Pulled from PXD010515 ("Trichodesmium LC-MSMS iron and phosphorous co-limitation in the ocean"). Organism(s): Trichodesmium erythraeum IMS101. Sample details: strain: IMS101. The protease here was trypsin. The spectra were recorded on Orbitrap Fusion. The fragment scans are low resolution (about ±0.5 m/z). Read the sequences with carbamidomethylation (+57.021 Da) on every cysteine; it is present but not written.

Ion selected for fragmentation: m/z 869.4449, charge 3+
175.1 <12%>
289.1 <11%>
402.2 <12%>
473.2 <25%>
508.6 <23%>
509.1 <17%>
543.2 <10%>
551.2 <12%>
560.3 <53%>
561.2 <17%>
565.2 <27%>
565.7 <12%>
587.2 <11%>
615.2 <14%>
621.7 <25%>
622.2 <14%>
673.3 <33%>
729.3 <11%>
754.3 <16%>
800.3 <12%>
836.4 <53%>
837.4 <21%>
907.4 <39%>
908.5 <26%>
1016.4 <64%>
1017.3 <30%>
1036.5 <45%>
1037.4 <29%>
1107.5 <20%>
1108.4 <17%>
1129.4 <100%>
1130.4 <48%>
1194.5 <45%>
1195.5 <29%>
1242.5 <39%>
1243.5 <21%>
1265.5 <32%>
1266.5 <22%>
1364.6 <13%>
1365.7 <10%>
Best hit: VYSGHAANTDIIVASAEAYLSALNR
P(correct): 99%
Not ruled out: nothing close
Monoisotopic mass: 2605.3136 Da
Share of listed intensity explained: 92%
Cleavages seen: 17 of 24
Protein match: 2-isopropylmalate synthase (leuA, Q112U2)
Residues: 491-515
Organism: Trichodesmium erythraeum
Neutral mass: 2605.313 Da
Stretches of unproven order: V1-A6, A7-N8, T9-D10
Fragment assignments:
mz,ion
175.1,y_1
289.1,y_2
402.2,y_3
473.2,y_4
508.6,b_10 2+
543.2,y_5-NH3
560.3,y_5
561.2,y_5 isotope
565.2,b_11 2+
587.2,a_6
615.2,b_6
621.7,b_12 2+
673.3,y_6
800.3,b_8
836.4,y_7
837.4,y_7 isotope
907.4,y_8
908.5,y_8 isotope
1016.4,b_10
1017.3,b_10 isotope
1036.5,y_9
1037.4,y_9 isotope
1107.5,y_10
1108.4,y_10 isotope
1129.4,b_11
1130.4,b_11 isotope
1194.5,y_11
1195.5,y_11 isotope
1242.5,b_12
1243.5,b_12 isotope
1265.5,y_12
1266.5,y_12 isotope
1364.6,y_13
1365.7,y_13 isotope